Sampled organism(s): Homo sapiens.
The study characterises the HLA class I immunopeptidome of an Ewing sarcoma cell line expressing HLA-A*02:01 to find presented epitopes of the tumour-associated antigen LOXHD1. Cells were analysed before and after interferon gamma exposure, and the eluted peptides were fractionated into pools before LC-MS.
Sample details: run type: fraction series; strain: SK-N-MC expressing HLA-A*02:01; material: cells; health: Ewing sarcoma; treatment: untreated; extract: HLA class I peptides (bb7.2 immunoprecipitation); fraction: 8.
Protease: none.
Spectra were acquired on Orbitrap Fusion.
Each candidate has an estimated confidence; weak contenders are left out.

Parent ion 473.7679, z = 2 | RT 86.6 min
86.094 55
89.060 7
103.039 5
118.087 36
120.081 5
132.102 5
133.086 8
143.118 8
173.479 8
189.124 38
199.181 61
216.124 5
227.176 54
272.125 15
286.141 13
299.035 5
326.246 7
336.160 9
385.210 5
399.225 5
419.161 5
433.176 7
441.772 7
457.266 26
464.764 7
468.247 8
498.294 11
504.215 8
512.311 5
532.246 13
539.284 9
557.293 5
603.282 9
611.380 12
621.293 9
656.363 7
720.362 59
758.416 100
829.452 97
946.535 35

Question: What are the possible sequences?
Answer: LLVGDLM[+15.9949]AV (99%)

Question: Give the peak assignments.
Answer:
  758.416 b_7
  829.452 b_8
  199.181 a_2
  720.362 y_7
  227.176 b_2
  189.124 y_2
  118.087 y_1
  946.535 p
  272.125 int VGD
  286.141 int GDL
  611.380 b_6
  498.294 b_5
  336.160 y_3
  603.282 y_6-H2O
  621.293 y_6
  433.176 int GDLM[+15.9949]
  656.363 y_7-CH4SO
  441.772 p-CH4SO++
  464.764 p-H2O++
  326.246 b_3
  385.210 int LVGD
  557.293 y_6-CH4SO

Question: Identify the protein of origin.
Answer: Mitochondrial carrier homolog 1 (MTCH1, Q9NZJ7), residues 329 to 337.

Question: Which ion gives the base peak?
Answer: The ion b_7 accounts for m/z 758.416: the first 7 residues (LLVGDLM), charge 1+.

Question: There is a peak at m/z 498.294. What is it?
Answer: It is b_5 at m/z 498.294: the first 5 residues (LLVGD), charge 1+.

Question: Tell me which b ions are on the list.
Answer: b2, b3, b5, b6, b7 and b8.